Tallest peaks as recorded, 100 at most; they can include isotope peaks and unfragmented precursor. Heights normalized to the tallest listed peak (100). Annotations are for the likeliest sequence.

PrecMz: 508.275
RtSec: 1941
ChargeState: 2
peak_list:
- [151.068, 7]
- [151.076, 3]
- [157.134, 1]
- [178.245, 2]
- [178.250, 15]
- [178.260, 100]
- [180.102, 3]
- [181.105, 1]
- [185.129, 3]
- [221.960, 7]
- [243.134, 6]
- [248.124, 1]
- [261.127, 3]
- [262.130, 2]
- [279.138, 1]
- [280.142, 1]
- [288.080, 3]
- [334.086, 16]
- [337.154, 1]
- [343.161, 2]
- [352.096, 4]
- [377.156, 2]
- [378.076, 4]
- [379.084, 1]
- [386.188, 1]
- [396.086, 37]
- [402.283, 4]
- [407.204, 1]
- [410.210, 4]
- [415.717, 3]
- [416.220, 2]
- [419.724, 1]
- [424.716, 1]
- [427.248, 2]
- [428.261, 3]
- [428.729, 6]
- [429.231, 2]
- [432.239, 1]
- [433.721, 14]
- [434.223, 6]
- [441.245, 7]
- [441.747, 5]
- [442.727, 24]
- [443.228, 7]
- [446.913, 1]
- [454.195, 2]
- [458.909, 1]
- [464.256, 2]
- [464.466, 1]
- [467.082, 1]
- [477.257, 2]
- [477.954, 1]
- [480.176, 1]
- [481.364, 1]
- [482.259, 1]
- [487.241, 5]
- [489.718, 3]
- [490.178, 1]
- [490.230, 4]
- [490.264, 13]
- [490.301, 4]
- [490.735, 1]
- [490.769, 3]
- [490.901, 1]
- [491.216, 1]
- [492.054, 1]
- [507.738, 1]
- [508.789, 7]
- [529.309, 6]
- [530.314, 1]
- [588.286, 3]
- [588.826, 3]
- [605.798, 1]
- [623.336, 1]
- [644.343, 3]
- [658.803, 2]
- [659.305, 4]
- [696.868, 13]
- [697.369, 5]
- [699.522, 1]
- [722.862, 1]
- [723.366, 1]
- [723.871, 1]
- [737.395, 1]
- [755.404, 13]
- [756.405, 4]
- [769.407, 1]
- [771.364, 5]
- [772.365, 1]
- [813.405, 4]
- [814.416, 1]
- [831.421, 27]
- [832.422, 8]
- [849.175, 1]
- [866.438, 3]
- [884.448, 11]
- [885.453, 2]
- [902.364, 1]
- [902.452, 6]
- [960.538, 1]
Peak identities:
- 487.24: y4+
- 588.29: y5+
- 831.42: y7+
- 902.45: y8+
- 185.13: b2+
- 428.26: b4+
- 529.31: b5+
- 755.40: b7+
- 884.45: b8+
- 442.73: b8++
- 243.13: y2-H2O+
- 813.41: y7-H2O+
- 407.20: y7-H2O++
- 737.40: b7-H2O+
- 866.44: b8-H2O+
- 433.72: b8-H2O++
- 157.13: a2+
- 434.22: b8-H2O++ isotope
- 443.23: b8++ isotope
- 530.31: b5+ isotope
- 756.41: b7+ isotope
- 832.42: y7+ isotope
- 885.45: b8+ isotope
Candidate: IASRTPEEL
Probability: 70%
Also possible: LASRTPEEI (25%)
Observed mass: 1014.535 Da

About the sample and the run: Source species: Homo sapiens. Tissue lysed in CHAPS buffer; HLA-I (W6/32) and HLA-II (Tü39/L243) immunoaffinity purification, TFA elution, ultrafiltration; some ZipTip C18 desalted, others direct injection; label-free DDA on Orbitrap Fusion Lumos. Recorded for this sample: material: brain tumor tissue; clinical group: medulloblastoma; extract: HLA class I immunoprecipitation (W6/32). The peptides were not produced by a protease digestion step. Peptides were fragmented with CID and the spectra were recorded on Orbitrap Fusion Lumos.